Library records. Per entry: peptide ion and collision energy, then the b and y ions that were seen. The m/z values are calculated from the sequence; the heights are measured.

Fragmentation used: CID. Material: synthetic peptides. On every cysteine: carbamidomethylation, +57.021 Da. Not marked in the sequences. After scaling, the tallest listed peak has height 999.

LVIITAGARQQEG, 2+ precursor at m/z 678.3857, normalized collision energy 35
213.160	30	b2
326.244	100	b3
333.140	30	y3
439.328	50	b4
461.199	60	y4
512.319	50	b10(2+)
515.767	70	y10(2+)
540.376	70	b5
572.309	100	y11(2+)
576.348	190	b11(2+)
611.413	180	b6
617.300	150	y5
621.844	70	y12(2+)
640.870	999	b12(2+)
668.434	110	b7
688.337	60	y6
739.471	90	b8
745.359	300	y7
816.396	150	y8
895.572	210	b9
917.444	160	y9
1023.631	120	b10
1030.528	110	y10
1143.612	40	y11
1151.690	110	b11

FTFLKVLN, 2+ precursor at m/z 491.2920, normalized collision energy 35
246.145	30	y2
249.123	330	b2
345.213	20	y3
367.234	100	y6(2+)
396.192	40	b3
417.758	190	y7(2+)
425.265	20	b7(2+)
473.308	220	y4
509.276	50	b4
586.392	240	y5
637.371	20	b5
733.461	999	y6
736.439	70	b6
834.508	250	y7
849.523	290	b7

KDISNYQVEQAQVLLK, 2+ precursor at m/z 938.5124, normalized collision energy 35
357.213	34	b3
373.281	102	y3
472.349	45	y4
474.743	11	b8(2+)
514.311	23	y9(2+)
539.264	23	b9(2+)
558.288	34	b5
578.340	23	y10(2+)
600.408	57	y5
638.812	68	b11(2+)
659.872	45	y11(2+)
671.445	102	y6
702.841	136	b12(2+)
716.893	23	y12(2+)
721.352	125	b6
752.376	91	b13(2+)
799.504	238	y7
808.918	68	b14(2+)
816.951	34	y14(2+)
849.410	125	b7
865.460	136	b15(2+)
874.465	397	y15(2+)
928.546	999	y8
948.479	79	b8
1027.615	318	y9
1077.521	193	b9
1155.673	250	y10
1205.580	68	b10
1276.617	79	b11
1318.737	204	y11
1404.675	125	b12
1432.779	91	y12
1503.744	170	b13
1519.812	159	y13
1616.828	125	b14
1632.896	79	y14
1729.912	102	b15
1747.922	68	y15

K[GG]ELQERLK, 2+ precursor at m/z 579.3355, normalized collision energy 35
260.197	50	y2
337.203	20	y5(2+)
371.690	30	b5(2+)
372.188	280	b2
416.298	440	y3
449.741	200	b6(2+)
458.267	120	y7(2+)
485.272	260	b3
506.283	310	b7(2+)
545.341	380	y4
613.330	90	b4
673.399	410	y5
742.373	210	b5
786.483	999	y6
898.474	210	b6
915.526	160	y7
1011.558	320	b7

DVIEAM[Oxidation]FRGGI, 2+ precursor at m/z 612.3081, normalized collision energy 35
215.103	102	b2
246.145	114	y3
328.187	125	b3
348.679	23	y6(2+)
384.197	34	y7(2+)
402.246	102	y4
448.718	23	y8(2+)
457.229	136	b4
489.739	91	b8(2+)
505.260	375	y9(2+)
518.250	45	b9(2+)
528.266	114	b5
546.761	999	b10(2+)
549.314	170	y5
554.795	57	y10(2+)
675.302	91	b6
696.350	136	y6
767.387	227	y7
822.370	45	b7
896.429	272	y8
978.471	284	b8
1009.514	68	y9
1035.493	23	b9
1092.514	68	b10

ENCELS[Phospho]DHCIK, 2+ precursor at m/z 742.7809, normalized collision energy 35
244.093	100	b2
260.197	30	y2
404.123	70	b3
420.228	100	y3
476.702	30	y7(2+)
533.166	180	b4
541.223	50	y8(2+)
557.286	330	y4
613.186	180	b9(2+)
621.238	300	y9(2+)
646.250	160	b5
669.728	190	b10(2+)
672.313	150	y5
678.260	999	y10(2+)
839.312	300	y6
928.275	40	b7
952.396	90	y7
1081.438	50	y8
1241.469	40	y9
1338.449	80	b10
1355.512	10	y10